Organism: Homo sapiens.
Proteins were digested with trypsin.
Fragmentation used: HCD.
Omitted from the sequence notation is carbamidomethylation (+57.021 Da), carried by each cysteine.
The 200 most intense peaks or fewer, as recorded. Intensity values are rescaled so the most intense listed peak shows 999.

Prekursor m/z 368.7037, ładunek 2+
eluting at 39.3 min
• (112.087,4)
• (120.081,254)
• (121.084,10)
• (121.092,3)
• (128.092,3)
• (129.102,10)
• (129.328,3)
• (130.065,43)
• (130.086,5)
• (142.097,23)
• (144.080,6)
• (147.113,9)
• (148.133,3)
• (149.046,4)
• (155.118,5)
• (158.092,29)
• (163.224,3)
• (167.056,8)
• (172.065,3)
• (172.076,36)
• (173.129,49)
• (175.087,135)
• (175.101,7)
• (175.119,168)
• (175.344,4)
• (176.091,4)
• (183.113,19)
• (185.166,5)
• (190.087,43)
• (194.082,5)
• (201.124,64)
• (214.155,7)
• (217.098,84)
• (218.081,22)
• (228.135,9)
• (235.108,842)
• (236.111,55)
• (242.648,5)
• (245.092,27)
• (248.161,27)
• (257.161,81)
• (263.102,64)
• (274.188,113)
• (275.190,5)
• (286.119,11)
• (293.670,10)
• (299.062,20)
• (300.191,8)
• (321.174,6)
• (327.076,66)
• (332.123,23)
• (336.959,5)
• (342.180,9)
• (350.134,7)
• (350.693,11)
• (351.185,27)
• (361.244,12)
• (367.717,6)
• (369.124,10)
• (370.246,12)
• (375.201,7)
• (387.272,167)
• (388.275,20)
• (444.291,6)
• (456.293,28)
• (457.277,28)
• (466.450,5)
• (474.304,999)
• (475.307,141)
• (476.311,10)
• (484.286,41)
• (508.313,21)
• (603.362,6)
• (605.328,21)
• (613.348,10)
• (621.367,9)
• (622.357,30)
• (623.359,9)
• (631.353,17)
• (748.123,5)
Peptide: DFSLVR 95%
Modifications: none | Formula: C33H53N9O10 | Matched intensity: 78% | Protein match: Zinc finger MYM-type protein 4 (ZMYM4, Q5VZL5) | Residues: 154-159 | Species: Homo sapiens | Observed mass: 735.393 Da | Residues whose order the peaks leave open: none
Peak identities:
mz,ion
112.087,imm. R-NH3
120.081,imm. F
121.084,imm. F isotope
158.092,y1-NH3+
173.129,internal-SL-CO
175.119,y1+
183.113,internal-SL-H2O
201.124,internal-SL
235.108,a2+
236.111,a2+ isotope
245.092,b2-H2O+
257.161,y2-NH3+
263.102,b2+
274.188,y2+
275.190,y2+ isotope
300.191,internal-SLV
332.123,b3-H2O+
350.134,b3+
387.272,y3+
388.275,y3+ isotope
456.293,y4-H2O+
457.277,y4-NH3+
474.304,y4+
475.307,y4+ isotope
476.311,y4+ 2nd isotope
603.362,y5-H2O+
621.367,y5+